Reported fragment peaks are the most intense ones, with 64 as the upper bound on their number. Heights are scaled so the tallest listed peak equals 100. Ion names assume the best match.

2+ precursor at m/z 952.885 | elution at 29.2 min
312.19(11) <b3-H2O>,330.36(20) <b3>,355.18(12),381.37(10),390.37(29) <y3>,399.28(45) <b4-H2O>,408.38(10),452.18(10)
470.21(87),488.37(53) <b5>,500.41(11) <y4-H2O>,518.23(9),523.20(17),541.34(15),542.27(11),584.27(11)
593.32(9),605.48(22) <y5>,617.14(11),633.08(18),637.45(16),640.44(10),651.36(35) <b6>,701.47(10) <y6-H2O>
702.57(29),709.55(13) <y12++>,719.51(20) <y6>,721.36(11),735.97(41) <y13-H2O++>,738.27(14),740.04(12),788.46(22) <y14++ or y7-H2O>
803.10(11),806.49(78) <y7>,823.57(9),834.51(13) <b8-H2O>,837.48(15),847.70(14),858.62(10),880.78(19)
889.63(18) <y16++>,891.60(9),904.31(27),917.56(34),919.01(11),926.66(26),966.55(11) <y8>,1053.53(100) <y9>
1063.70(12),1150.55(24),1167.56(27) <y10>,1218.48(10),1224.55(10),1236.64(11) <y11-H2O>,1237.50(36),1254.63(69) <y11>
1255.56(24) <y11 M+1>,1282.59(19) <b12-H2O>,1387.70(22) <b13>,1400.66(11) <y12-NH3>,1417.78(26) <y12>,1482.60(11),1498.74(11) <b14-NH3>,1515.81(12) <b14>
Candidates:
  (fo)-VSDSAYSNSC(cam)SNSQSQR 0.75
  VS(fo)DSAYSNSC(cam)SNSQSQR 0.10
Species: Drosophila melanogaster; Precursor neutral mass: 1903.755 Da

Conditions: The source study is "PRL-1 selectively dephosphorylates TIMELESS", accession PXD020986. Biological source: Drosophila melanogaster. Recorded for this sample: strain: S2; material: cells, immunoprecipitated gel band. Enzymatic digestion was performed using trypsin. Which instrument and fragmentation? LTQ Orbitrap Elite and CID. Fragments were measured at unit resolution, so match them within 0.5 m/z.